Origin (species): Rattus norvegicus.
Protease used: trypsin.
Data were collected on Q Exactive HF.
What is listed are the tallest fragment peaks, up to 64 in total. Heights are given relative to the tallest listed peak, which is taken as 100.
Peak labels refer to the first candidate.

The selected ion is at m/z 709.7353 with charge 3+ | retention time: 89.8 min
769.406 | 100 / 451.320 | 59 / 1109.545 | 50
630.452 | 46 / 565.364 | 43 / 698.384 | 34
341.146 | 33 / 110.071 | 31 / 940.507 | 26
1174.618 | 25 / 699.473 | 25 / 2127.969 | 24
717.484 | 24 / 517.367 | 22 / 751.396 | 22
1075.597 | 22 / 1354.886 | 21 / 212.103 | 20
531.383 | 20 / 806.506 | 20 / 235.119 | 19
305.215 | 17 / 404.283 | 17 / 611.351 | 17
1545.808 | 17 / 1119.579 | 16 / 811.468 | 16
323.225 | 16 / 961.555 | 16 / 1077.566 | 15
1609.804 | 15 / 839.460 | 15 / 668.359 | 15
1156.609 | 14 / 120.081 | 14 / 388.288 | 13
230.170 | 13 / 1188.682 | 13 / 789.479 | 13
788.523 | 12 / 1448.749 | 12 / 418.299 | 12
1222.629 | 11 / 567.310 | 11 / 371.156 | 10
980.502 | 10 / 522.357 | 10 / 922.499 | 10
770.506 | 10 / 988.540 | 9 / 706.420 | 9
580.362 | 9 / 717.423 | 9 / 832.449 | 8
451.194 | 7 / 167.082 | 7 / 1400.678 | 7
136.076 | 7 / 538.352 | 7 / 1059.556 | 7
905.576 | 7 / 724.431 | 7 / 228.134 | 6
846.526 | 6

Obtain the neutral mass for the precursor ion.
It comes to 2126.184 Da, via (m/z − 1.00728) × 3.

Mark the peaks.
[(451.32, "y1 +K[+304.2071]"), (565.36, "y2 +N"), (806.51, "y4 +QL"), (905.58, "y5 +V"), (567.31, "b2 +[+304.2071]-FD"), (668.36, "b3 +T"), (769.41, "b4 +T"), (980.50, "b6 +PN"), (1109.55, "b7 +E"), (1222.63, "b8 +L"), (789.48, "y4-NH3"), (751.40, "b4-H2O"), (1545.81, "b11-NH3"), (341.15, "internal PNE"), (120.08, "immonium F"), (305.22, "tag ion")]

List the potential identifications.
[+304.2071]-FDTTPNELVQLNK[+304.2071]
Est. probability: 99%

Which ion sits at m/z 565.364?
m/z 565.364 is due to y2, that is, the last 2 residues (NK), charge 1+.

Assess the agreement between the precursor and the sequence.
m/z calculated: 709.7362. Resulting error: -1.3 ppm.

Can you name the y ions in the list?
y1, y2, y4 and y5.

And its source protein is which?
Oxidation resistance protein 1 (Oxr1, Q4V8B0), residues 108 to 120.